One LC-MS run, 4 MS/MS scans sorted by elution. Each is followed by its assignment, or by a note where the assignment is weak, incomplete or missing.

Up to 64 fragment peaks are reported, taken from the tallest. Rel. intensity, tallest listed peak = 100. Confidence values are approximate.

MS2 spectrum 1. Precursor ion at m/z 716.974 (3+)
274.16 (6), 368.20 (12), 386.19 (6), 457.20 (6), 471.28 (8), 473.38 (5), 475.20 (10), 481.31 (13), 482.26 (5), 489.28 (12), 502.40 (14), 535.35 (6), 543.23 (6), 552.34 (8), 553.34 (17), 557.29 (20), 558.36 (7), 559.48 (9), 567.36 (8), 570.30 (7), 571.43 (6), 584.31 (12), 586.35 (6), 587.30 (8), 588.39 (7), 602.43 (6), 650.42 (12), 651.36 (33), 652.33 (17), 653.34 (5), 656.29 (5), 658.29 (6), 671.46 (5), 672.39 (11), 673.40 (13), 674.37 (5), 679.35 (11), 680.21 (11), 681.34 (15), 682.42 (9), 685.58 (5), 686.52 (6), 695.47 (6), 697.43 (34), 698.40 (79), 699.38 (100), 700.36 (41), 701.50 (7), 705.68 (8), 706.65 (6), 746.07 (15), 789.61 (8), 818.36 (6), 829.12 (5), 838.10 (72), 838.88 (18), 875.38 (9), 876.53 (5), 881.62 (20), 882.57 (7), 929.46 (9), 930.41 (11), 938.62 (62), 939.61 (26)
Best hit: LC(+57.02)NSPSPQM(+15.99)N(+0.98)GKPC(+57.02)EGEAR
Estimated probability: 90%
Alternative assignments: LC(+57.02)NSPSPQ(+0.98)M(+15.99)NGKPC(+57.02)EGEAR 5%
Same sequence; the site is what is uncertain.
PTMs: carbamidomethylation on C2, oxidation on M9, deamidation on N10 and carbamidomethylation on C14
Calculated monoisotopic mass: 2147.9034 Da
Intensity explained: 29%
Cleavages seen: 9 of 18
From protein: Thrombospondin-1 (THBS1, P07996)
Labelled peaks (first sequence): 274.16 = b2; 457.20 = b4-H2O; 475.20 = b4; 502.40 = y9++; 543.23 = y5-H2O; 602.43 = b11++; 697.43 = y12++; 746.07 = y13++; 789.61 = y14++; 818.36 = y7; 838.10 = y15++; 881.62 = y16++; 929.46 = y8-NH3 or y17-H2O++; 938.62 = y17++

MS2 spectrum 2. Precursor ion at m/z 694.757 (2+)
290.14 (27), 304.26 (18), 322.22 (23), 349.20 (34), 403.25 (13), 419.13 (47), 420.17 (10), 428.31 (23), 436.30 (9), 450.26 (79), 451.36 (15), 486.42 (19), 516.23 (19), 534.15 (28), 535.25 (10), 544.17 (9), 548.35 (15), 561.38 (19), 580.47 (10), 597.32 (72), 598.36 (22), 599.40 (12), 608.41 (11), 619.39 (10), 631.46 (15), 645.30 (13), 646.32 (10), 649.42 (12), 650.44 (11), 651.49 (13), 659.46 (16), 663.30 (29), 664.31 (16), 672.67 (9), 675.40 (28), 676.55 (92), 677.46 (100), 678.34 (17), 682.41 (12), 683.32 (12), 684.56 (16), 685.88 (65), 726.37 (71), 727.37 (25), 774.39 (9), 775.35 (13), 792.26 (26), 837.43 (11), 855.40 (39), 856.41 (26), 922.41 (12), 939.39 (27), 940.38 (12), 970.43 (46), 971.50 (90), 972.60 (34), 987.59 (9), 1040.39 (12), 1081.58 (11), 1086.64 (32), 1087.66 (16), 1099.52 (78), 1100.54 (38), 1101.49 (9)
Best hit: C(+57.02)EEDEEFTC(+71.04)R
Estimated probability: 75%
Alternative assignments: another sequence or form 25%
Labelled peaks: 290.14 = b2; 349.20 = y2; 419.13 = b3; 420.17 = b3 isotope; 428.31 = y6++; 450.26 = y3; 451.36 = y3 isotope; 516.23 = b4-H2O; 534.15 = b4; 535.25 = b4 isotope; 597.32 = y4; 598.36 = y4 isotope; 645.30 = b5-H2O; 663.30 = b5; 664.31 = b5 isotope; 685.88 = parent-H2O++; 726.37 = y5; 727.37 = y5 isotope; 792.26 = b6; 837.43 = y6-H2O; 855.40 = y6; 856.41 = y6 isotope; 939.39 = b7; 940.38 = b7 isotope; 970.43 = y7; 1040.39 = b8; 1099.52 = y8; 1100.54 = y8 isotope

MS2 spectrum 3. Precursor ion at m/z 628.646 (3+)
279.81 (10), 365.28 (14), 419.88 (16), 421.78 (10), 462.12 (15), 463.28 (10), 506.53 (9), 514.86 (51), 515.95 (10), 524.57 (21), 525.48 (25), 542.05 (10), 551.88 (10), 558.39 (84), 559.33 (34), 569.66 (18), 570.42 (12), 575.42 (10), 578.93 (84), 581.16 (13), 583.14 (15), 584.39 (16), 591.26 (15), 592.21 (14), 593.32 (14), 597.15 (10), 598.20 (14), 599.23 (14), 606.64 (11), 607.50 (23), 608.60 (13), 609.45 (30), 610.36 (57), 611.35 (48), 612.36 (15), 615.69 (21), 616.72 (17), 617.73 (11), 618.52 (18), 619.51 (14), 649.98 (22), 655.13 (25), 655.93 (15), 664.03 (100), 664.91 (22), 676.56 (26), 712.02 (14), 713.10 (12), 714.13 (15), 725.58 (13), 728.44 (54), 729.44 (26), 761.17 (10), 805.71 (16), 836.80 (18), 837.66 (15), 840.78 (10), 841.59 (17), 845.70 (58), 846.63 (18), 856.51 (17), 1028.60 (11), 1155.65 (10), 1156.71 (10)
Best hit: GHP(+15.99)GPP(+15.99)GPP(+15.99)GEQGLP(+15.99)GLAGK
Estimated probability: 50%
Alternative assignments: GHP(+15.99)GPPGP(+15.99)P(+15.99)GEQGLP(+15.99)GLAGK 15%; another sequence or form 35%
Same sequence; the site is what is uncertain.
Labelled peaks (first sequence): 365.28 = b4 or b8++; 421.78 = b9++; 462.12 = b5; 514.86 = b11++; 558.39 = y6; 559.33 = y6 isotope; 575.42 = b6; 607.50 = b13++; 664.03 = b14++; 728.44 = y8; 805.71 = b17++; 845.70 = y18++; 856.51 = y9; 1028.60 = b11; 1155.65 = y12

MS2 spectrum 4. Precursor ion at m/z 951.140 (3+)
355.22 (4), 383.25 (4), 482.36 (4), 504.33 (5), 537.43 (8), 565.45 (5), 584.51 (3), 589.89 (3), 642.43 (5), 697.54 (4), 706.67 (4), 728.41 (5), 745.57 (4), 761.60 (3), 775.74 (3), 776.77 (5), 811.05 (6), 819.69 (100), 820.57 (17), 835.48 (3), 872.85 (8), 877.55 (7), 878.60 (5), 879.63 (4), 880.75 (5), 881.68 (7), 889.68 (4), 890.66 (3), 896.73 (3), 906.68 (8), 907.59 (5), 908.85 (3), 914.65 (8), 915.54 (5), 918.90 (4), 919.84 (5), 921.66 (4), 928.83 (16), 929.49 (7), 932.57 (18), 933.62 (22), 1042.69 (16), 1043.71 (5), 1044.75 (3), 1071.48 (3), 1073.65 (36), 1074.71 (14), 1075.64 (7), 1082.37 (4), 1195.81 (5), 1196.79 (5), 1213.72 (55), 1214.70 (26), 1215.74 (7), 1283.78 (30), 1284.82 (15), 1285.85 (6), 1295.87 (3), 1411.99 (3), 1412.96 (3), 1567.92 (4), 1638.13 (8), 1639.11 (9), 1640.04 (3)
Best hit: SGETANKPQNSVPEQPLPVNC(+57.02)VSELR via the M+1 peak
Estimated probability: 90%
PTMs: carbamidomethylation on C21
Calculated monoisotopic mass: 2849.3978 Da
Intensity explained: 52%
Cleavages seen: 7 of 25
From protein: Actin filament-associated protein 1-like 1 (AFAP1L1, Q8TED9)
Labelled peaks: 504.33 = y4; 537.43 = y9++; 642.43 = y11++; 706.67 = y12++; 745.57 = y6-H2O; 819.69 = y14++; 877.55 = y7; 889.68 = b17++; 1073.65 = y9; 1074.71 = y9 isotope; 1082.37 = y19++; 1213.72 = b12; 1214.70 = b12 isotope; 1283.78 = y11; 1284.82 = y11 isotope; 1567.92 = b15

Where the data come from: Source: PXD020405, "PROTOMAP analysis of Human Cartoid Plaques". The analysed material came from Homo sapiens. Recorded for this sample: material: carotid atherosclerotic plaque tissue; clinical group: carotid atherosclerosis; method: SDS-PAGE in-gel tryptic digest, label-free LC-MS/MS; fraction: gel band 5. Cleavage enzyme: trypsin. Fragmentation | CID. Fragment masses are of low resolution, good to about 0.5 m/z.